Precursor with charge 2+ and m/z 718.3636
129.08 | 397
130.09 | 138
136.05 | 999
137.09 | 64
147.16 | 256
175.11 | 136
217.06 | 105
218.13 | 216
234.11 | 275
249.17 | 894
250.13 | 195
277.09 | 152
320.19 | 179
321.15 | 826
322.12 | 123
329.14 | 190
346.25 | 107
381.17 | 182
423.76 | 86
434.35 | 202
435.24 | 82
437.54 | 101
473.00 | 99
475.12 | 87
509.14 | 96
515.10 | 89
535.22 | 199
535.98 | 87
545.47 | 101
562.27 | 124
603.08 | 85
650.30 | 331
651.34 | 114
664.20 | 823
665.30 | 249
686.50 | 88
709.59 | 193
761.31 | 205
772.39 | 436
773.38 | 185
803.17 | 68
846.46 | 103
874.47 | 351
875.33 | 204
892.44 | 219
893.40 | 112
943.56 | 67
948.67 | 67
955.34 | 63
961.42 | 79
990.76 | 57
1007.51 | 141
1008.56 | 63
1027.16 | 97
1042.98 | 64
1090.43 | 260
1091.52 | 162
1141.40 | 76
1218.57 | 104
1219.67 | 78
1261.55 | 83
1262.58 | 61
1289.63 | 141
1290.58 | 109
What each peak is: a1 at 129.08, y1 at 147.16, y2 at 218.13, y3-NH3 or y6-H2O²⁺ at 329.14, y3 at 346.25, b7²⁺ at 381.17, y4 at 475.12, y5 at 562.27, b6 at 664.20, b6 isotope at 665.30, prec-H2O²⁺ at 709.59, b7 at 761.31, y7 at 772.39, y7 isotope at 773.38, a8 at 846.46, b8 at 874.47, b8 isotope at 875.33, b9-H2O at 943.56, b9 at 961.42, b10 at 1090.43, b10 isotope at 1091.52, b11 at 1218.57, b11 isotope at 1219.67, y12-H2O or a12 at 1261.55, b12 at 1289.63, b12 isotope at 1290.58
Possible peptides:
- RGFSTDPISEQAK (confidence 0.99)
PTMs: none
Formula: C61H98N18O22
Calculated mass: 1434.7103 Da
Error: +1.6 ppm
Share of listed intensity explained: 44%
Bonds covered: 7 of 12

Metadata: Sample from Xenopus laevis. Sample details: material: egg extract; extract: biotinylated H3.3 N-terminal tail peptide pull-down, streptavidin beads. Protein digestion was performed with trypsin. Instrument: Orbitrap Fusion (fragmentation by HCD). Fragments were measured at unit resolution, so match them within 0.5 m/z.